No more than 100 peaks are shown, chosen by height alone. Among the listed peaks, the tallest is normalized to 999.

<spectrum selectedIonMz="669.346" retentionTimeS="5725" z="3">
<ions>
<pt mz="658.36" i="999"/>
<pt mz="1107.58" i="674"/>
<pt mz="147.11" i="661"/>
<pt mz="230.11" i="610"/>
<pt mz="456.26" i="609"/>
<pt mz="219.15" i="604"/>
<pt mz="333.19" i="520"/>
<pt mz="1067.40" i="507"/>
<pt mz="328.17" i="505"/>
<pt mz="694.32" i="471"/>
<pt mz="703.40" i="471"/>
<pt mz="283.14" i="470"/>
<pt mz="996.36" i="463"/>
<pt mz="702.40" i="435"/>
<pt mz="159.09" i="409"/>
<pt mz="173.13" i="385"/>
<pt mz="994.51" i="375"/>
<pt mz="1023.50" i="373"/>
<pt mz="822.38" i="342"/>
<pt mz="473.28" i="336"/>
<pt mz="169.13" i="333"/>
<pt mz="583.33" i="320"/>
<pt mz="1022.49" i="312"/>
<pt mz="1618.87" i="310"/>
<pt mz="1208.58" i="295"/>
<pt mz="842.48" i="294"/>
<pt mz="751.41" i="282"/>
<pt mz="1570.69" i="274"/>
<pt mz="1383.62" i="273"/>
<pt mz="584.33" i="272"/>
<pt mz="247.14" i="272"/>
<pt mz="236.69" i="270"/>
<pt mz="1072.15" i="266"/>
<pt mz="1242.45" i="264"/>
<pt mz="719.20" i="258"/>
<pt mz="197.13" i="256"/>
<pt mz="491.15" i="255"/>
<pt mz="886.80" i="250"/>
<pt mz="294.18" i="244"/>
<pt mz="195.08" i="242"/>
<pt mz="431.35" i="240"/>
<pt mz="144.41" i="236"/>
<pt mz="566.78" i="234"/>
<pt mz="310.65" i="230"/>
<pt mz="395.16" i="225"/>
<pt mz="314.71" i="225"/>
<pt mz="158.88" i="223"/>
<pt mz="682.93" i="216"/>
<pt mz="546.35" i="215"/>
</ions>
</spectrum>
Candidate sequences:
- FVKPVMPGQSLQTEMWK - good
Mods: none
Chemical formula: C92H144N22O24S2
Monoisotopic mass: 2005.0165 Da
Matched intensity: 35%
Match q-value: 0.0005
Observed mass: 2005.016 Da
Marked peaks:
  147.11 y1
  456.26 internal-KPVM
  219.15 a2
  333.19 y2
  328.17 internal-PVM
  694.32 y5
  283.14 internal-PGQ
  702.40 b6
  159.09 W immonium
  1023.50 y8 M+1
  822.38 y6
  1022.49 y8
  247.14 b2
  566.78 y9-H2O++

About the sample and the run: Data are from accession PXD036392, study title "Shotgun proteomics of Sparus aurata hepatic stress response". The sample was sourced from Sparus aurata. Recorded for this sample: material: liver; trial: overcrowding; time: 54 days. The digestion used trypsin. Instrument for these spectra: Q Exactive.